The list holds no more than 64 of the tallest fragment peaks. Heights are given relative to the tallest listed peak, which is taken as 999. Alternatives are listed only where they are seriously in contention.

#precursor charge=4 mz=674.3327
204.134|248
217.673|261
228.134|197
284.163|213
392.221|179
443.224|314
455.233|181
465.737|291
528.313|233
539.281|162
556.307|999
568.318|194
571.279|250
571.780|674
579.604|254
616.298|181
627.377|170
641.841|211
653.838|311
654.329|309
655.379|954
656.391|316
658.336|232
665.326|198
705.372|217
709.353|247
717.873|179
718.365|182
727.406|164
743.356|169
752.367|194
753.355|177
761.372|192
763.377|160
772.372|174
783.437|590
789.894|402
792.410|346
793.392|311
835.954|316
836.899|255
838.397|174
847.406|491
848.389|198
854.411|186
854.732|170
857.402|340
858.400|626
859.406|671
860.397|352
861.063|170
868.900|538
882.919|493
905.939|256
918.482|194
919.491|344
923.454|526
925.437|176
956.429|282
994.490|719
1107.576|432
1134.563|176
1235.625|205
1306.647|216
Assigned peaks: 228.13 int VQ, 392.22 b7^2, 443.22 b4, 455.23 y4, 465.74 b8^2, 528.31 a5, 539.28 b5-NH3, 556.31 b5, 568.32 y5, 627.38 a6, 653.84 y12^2, 655.38 b6, 658.34 prec-CH4SO^4, 705.37 y6, 709.35 y13-NH3^2, 717.87 y13^2, 752.37 y14-H2O^2, 761.37 y14^2, 783.44 b7, 789.89 y15^2, 792.41 y7, 838.40 y16-H2O^2, 847.41 y16^2, 882.92 y17^2, 923.45 y8, 956.43 y18^2, 994.49 y9, 1107.58 y10, 1235.63 y11, 1306.65 y12
Candidate: KENALVQM[Oxidation]ADGSQAQLAMSHLNGHK
Certainty: confident
PTMs: oxidation on M8
Formula: C111H184N36O38S2
Precursor mass error: +0.1 ppm
Backbone bonds with an ion: 18 of 24
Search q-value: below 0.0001
Protein: Polypyrimidine tract-binding protein 1 (Ptbp1, P17225)
Residues the ladder does not order: K1-A4, N22-K25

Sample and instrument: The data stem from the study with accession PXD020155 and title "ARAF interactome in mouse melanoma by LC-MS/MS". Sampled organism(s): Mus musculus. Experimental condition: strain: NRAS-mutated mouse melanoma cells; material: cultured melanoma cells; medium: HAM F-12 with 10% fetal bovine serum; extract: anti-ARAF immunoprecipitation, on-bead tryptic digest. Digestion protease: trypsin. The mass spectrometer used was Q Exactive HF-X, with HCD as the fragmentation method.